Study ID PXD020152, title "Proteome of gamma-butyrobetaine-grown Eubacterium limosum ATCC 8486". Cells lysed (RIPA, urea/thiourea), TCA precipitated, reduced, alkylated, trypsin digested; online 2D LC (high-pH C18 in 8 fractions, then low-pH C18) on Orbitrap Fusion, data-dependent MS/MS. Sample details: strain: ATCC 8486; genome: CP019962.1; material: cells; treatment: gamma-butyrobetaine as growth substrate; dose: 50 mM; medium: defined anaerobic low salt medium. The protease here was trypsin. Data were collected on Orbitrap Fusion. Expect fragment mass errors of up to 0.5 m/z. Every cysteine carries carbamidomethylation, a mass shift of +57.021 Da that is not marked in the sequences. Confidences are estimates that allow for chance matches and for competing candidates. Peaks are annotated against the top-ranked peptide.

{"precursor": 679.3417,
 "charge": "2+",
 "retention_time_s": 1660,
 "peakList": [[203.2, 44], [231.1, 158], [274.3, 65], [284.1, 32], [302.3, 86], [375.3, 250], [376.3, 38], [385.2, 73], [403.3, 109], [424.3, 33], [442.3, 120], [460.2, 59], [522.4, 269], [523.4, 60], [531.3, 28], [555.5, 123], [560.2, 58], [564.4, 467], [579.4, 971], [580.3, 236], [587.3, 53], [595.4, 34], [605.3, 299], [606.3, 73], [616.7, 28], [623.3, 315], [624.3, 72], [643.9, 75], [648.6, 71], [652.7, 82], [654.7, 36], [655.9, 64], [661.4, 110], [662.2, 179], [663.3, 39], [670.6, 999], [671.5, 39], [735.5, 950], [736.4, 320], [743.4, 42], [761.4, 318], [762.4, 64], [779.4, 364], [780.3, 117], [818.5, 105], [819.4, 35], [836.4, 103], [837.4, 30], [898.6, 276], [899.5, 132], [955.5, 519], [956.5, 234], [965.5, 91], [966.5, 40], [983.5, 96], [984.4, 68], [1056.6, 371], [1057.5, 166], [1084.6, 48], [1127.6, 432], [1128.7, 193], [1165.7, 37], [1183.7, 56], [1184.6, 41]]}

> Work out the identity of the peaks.
| m/z | ion |
|---|---|
| 375.3 | y3 +TVR |
| 522.4 | y4 +F |
| 579.4 | y5 +G |
| 735.5 | y7 +GV |
| 898.6 | y8 +Y |
| 955.5 | y9 +G |
| 1056.6 | y10 +T |
| 1127.6 | y11 +A |
| 564.4 | y11++ |
| 231.1 | b2 +TE |
| 302.3 | b3 +A |
| 403.3 | b4 +T |
| 460.2 | b5 +G |
| 623.3 | b6 +Y |
| 779.4 | b8 +GV |
| 836.4 | b9 +G |
| 983.5 | b10 +F |
| 1084.6 | b11 +T |
| 1183.7 | b12 +V |
| 661.4 | y6-NH3 |
| 555.5 | y11-H2O++ |
| 284.1 | b3-H2O |
| 385.2 | b4-H2O |
| 442.3 | b5-H2O |
| 605.3 | b6-H2O |
| 761.4 | b8-H2O |
| 818.5 | b9-H2O |
| 965.5 | b10-H2O |
| 1165.7 | b12-H2O |
| 203.2 | a2 |
| 595.4 | a6 |
| 670.6 | parent-H2O++ |
| 376.3 | y3 iso1 |
| 523.4 | y4 iso1 |
| 580.3 | y5 iso1 |
| 624.3 | b6 iso1 |
| 736.4 | y7 iso1 |
| 762.4 | b8-H2O iso1 |
| 780.3 | b8 iso1 |
| 819.4 | b9-H2O iso1 |
| 837.4 | b9 iso1 |
| 899.5 | y8 iso1 |
| 956.5 | y9 iso1 |
| 966.5 | b10-H2O iso1 |
| 984.4 | b10 iso1 |
| 1057.5 | y10 iso1 |
| 1128.7 | y11 iso1 |
| 1184.6 | b12 iso1 |

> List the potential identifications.
TEATGYGVGFTVR
Match confidence: near certain

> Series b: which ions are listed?
b2, b3, b4, b5, b6, b8, b9, b10, b11 and b12.

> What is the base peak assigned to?
Peak m/z 670.6 -> parent-H2O++: the whole peptide after loss of water.

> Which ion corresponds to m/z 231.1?
The peak at m/z 231.1 belongs to b2, i.e. the first 2 residues (TE), charge 1+.

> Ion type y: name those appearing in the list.
y3, y4, y5, y7, y8, y9, y10 and y11.